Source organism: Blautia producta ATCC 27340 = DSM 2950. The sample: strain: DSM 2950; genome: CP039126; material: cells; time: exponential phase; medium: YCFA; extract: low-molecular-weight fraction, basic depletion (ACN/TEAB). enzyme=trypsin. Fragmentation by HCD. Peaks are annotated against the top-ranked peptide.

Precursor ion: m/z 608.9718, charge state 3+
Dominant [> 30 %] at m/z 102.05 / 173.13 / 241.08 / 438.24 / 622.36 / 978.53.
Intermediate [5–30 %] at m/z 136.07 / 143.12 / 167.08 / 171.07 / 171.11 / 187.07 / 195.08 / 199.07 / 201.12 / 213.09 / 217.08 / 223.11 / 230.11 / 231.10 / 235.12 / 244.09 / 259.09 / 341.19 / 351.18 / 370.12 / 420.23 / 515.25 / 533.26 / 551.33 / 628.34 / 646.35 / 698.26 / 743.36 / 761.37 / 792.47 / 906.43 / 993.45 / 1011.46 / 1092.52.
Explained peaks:
ion	m/z
y3 +HGK	341.19
y4 +P	438.24
y5 +I	551.33
y6 +A	622.36
y8 +GI	792.47
y10 +GE	978.53
b2 +EE	259.09
y4-H2O	420.23
b2-H2O	241.08
b3-H2O	370.12
a1	102.05
a2	231.10
int(GI-CO)	143.12
int(GI)	171.11
int(GE)	187.07
int(ES-H2O)	199.07
int(ES)	217.08
int(PH)	235.12
int(GEG)	244.09
Leading candidate: EEESTTGIGEGIAIPHGK (90%)
Elemental formula: C77H125N21O30 | Theoretical neutral mass: 1823.8901 Da | Precursor mass error: +1.9 ppm | Share of listed intensity explained: 62% | Bond coverage: 7 of 17 | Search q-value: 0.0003 | From protein: PTS transporter subunit EIIA (GXM18_13175, A0ABX6JC24) | Species: Blautia producta | Order not shown by the fragments: E3-I8, G9-E10, G11-I12, H16-K18